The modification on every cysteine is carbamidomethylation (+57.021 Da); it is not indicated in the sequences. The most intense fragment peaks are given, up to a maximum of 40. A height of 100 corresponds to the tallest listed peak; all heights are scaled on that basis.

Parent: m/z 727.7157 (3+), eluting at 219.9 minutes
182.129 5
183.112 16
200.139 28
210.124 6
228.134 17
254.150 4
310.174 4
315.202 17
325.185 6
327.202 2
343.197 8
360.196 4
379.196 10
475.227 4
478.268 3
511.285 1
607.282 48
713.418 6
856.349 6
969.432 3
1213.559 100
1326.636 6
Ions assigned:
m/z 360.20: y3
m/z 475.23: y4
m/z 856.35: y7
m/z 969.43: y8
m/z 1213.56: y10
m/z 607.28: y10 2+
m/z 1326.64: y11
m/z 228.13: b2
m/z 327.20: b3
m/z 210.12: b2-H2O
m/z 310.17: b3-NH3
m/z 200.14: a2
m/z 343.20: internal AASL
Top hit: QVVSVAASLIPFLEHDDANR - 90%
Modifications: none | Monoisotopic mass: 2180.1226 Da | Matched intensity: 77% | Bonds covered: 8 of 19 | Residues the ladder does not order: Q1-V2, S4-L9, P11-F12, E14-D16, A18-R20

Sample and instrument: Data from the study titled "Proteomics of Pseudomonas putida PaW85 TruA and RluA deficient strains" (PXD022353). This one is from Pseudomonas putida KT2440. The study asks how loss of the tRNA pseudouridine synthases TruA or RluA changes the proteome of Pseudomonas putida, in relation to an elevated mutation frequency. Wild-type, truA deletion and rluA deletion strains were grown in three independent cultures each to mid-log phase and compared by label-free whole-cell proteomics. Sample conditions: strain: PaW85 (KT2440 isogenic); material: whole cells; genotype: rluA deletion; medium: M9 glucose + casamino acids; time: mid-log phase. Peptides were produced with trypsin as the protease. The peptides were measured on LTQ Orbitrap XL.